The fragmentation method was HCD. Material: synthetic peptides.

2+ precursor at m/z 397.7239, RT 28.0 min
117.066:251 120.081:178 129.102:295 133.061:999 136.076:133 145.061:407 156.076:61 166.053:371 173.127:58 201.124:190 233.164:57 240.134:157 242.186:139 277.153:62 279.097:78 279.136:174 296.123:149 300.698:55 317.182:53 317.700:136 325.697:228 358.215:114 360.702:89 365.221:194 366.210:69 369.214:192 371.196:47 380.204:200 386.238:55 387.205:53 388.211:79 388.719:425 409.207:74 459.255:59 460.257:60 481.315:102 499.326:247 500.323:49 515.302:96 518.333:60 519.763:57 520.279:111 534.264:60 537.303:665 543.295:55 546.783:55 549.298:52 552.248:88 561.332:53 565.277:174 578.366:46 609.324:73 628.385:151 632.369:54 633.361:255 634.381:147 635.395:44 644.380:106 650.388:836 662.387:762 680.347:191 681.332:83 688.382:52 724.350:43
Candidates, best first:
1) GSLKLYN: 99%
Molecular formula: C36H59N9O11
Calculated monoisotopic mass: 793.4334 Da
Explained intensity: 64%
Bond coverage: 6 of 6
Measured neutral mass: 793.433 Da
Ions assigned: 117.066 a(2), 133.061 y(1), 136.076 immonium Y, 145.061 b(2), 173.127 internal-SL-CO, 201.124 internal-SL, 240.134 b(3)-H2O, 242.186 internal-LK, 277.153 internal-LY, 279.097 y(2)-NH3, 296.123 y(2), 317.182 y(5)-NH3^2, 325.697 y(5)^2, 360.702 y(6)-NH3^2, 369.214 y(6)^2, 386.238 b(4), 388.719 precursor-H2O^2, 409.207 y(3), 481.315 b(5)-H2O, 499.326 b(5), 518.333 internal-LKLY, 520.279 y(4)-NH3, 537.303 y(4), 633.361 y(5)-NH3, 644.380 b(6)-H2O, 650.388 y(5), 662.387 b(6)